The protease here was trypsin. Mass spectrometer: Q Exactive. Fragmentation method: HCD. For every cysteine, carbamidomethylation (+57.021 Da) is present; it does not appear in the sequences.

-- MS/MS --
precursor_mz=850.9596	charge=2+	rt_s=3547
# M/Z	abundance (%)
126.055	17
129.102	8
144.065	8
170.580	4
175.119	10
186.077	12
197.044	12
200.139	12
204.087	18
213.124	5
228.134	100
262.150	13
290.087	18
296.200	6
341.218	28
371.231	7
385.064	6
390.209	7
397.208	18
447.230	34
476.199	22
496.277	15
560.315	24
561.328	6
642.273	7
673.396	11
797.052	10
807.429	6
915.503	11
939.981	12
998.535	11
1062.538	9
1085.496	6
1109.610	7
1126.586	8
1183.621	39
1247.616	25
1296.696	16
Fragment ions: y1 +R 175.119, y2 +S 262.150, y3 +Q 390.209, y4 +G 447.230, y5 +I 560.315, y6 +I 673.396, y8 +NQ 915.503, y9 +M[+15.9949] 1062.538, y11 +GQ 1247.616, b2 +LN 228.134, b3 +I 341.218, y9-64 998.535, y11-64 1183.621, y12-64 1296.696, a2 200.139
Peptide call: LNILGQM[+15.9949]NQIIGQSR (very high)
PTMs: oxidation on M7
Formula: C71H125N23O23S
Order not shown by the fragments: L1-N2, G5-Q6, N8-Q9